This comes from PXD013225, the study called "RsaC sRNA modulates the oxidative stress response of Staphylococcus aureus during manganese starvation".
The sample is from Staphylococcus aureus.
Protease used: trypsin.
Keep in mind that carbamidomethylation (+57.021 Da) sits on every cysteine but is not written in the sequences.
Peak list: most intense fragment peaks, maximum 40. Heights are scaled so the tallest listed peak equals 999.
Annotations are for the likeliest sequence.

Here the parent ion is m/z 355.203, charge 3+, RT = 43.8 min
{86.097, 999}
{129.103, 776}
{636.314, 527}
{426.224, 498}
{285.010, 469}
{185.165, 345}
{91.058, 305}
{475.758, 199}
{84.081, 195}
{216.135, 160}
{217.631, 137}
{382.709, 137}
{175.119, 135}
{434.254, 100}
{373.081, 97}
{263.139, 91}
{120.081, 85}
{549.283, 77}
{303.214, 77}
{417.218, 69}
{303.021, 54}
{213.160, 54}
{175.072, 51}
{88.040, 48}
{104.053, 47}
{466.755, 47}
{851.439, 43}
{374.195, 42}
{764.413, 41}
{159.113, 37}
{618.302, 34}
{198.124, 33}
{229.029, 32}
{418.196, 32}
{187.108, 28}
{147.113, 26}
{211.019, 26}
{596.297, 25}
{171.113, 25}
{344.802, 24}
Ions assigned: 84.081: imm. K-NH3 | 86.097: imm. L/I | 88.040: imm. D | 104.053: imm. M | 159.113: int(VS-CO) | 175.119: y1 | 185.165: a2 | 187.108: int(VS) | 198.124: int(SK-H2O) | 213.160: b2 | 216.135: int(SK) | 217.631: y3++ | 303.214: y2 | 374.195: y6-NH3++ | 382.709: y6++ | 417.218: y7-H2O++ | 418.196: int(SKSD) | 426.224: y7++ | 434.254: y3 | 466.755: y8-H2O++ | 475.758: y8++ | 549.283: y4 | 618.302: y5-H2O | 636.314: y5 | 764.413: y6 | 851.439: y7
Peptide: LVSKSDMKR - 0.99
Modified residues: none | Intensity explained: 66% | Cleavages seen: 8 of 8 | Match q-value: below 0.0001 | From protein: Large ribosomal subunit protein bL35 (rpmI, P66275) | Position in protein: 49-57 | Taxon: Staphylococcus aureus | Neutral mass: 1062.587 Da | Order not shown by the fragments: none